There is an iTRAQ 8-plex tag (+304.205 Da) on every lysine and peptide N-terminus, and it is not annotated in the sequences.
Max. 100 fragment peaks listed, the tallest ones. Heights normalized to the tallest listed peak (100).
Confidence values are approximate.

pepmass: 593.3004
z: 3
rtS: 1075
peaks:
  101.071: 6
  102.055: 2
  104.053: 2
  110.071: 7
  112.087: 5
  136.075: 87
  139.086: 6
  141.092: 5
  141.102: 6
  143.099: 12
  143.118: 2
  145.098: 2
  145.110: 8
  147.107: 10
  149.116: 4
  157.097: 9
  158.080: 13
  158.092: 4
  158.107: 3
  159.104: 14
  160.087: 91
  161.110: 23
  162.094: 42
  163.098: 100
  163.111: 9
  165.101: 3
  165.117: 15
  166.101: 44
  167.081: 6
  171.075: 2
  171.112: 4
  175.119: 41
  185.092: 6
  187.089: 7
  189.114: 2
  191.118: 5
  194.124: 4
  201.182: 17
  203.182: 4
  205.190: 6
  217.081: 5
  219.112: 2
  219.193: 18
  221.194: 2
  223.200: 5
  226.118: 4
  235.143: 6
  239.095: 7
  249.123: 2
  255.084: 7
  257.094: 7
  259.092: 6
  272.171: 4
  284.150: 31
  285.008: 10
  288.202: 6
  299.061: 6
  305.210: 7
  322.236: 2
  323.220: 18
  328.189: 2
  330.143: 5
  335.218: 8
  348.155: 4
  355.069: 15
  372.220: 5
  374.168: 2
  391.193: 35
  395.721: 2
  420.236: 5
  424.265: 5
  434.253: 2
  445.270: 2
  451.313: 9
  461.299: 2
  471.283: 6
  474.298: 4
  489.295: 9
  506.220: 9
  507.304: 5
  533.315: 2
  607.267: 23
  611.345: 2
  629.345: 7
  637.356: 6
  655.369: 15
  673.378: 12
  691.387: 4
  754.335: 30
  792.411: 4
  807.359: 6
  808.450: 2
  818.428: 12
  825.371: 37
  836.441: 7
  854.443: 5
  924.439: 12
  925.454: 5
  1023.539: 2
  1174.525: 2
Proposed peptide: TTPSYVAFTDSER
P(correct): 0.99
Modified residues: only the fixed ones
Molecular formula: C71[13C]7H120N19[15N]O27
Theoretical neutral mass: 1776.8837 Da
Matched intensity: 31%
Bonds covered: 10 of 12
Precursor neutral mass: 1776.879 Da
Peak identities:
136.075	imm Y
175.119	y1
825.371	y7
391.193	y3
754.335	y6
607.267	y5
924.439	y8
673.378	b4-H2O
506.220	y4
489.295	b2-H2O
836.441	b5-H2O
305.210	tag ion
807.359	y7-H2O
330.143	PSY-H2O internal
507.304	b2
112.087	imm R-NH3
348.155	PSY internal
158.092	y1-NH3
691.387	b4
102.055	imm E
1174.525	y10
374.168	y3-NH3

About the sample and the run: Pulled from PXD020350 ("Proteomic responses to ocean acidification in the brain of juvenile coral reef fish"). In terms of species, the sample is from Acanthochromis polyacanthus. The peptides come from proteins digested with trypsin. The instrument was Q Exactive HF.